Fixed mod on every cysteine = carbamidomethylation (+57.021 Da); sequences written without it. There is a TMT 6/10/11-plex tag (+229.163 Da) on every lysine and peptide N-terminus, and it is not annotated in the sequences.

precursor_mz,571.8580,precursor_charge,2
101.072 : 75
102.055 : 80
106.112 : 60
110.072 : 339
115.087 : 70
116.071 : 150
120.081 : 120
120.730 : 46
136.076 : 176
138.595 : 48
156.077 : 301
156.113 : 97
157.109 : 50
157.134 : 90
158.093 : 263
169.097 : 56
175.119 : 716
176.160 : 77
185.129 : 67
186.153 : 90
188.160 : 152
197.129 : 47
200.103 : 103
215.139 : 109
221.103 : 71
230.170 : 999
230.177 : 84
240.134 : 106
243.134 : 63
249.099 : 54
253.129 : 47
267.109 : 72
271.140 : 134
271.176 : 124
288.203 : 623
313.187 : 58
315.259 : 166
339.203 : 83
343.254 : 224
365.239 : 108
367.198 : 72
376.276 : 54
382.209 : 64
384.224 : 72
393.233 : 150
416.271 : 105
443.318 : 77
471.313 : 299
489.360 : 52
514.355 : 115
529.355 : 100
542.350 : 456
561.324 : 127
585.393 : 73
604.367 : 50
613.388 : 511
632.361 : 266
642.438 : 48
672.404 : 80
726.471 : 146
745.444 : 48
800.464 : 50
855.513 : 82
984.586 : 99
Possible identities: {"LQAAIELR": 0.99}
Modifications: only the fixed ones | Precursor mass error: -0.7 ppm | Matched intensity: 61% | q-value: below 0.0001 | Source protein: ATP-dependent helicase brm (brm, P25439) | Residues: 439-446 | Neutral mass: 1141.701 Da | Residues the ladder does not order: none
Labelled peaks: {"175.12": "y1", "288.20": "y2", "672.40": "y6", "800.46": "y7", "343.25": "b1", "471.31": "b2", "542.35": "b3", "613.39": "b4", "726.47": "b5", "855.51": "b6", "157.11": "y1-H2O", "158.09": "y1-NH3", "271.18": "y2-NH3", "315.26": "a1", "443.32": "a2", "514.36": "a3", "585.39": "a4", "157.13": "int. AI-CO", "185.13": "int. AI", "200.10": "int. QA", "215.14": "int. IE-CO", "243.13": "int. IE", "271.14": "int. QAA", "384.22": "int. QAAI", "101.07": "Q immonium", "102.06": "E immonium", "230.17": "tag ion"}

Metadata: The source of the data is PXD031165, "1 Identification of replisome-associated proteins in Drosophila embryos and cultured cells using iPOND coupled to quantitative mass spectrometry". Material from Drosophila melanogaster was analysed. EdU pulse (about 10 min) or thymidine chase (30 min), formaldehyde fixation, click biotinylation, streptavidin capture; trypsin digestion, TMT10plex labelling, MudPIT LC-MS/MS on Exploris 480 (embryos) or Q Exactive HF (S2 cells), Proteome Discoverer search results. Proteins were subjected to digestion with trypsin. MS2 fragmentation method: HCD.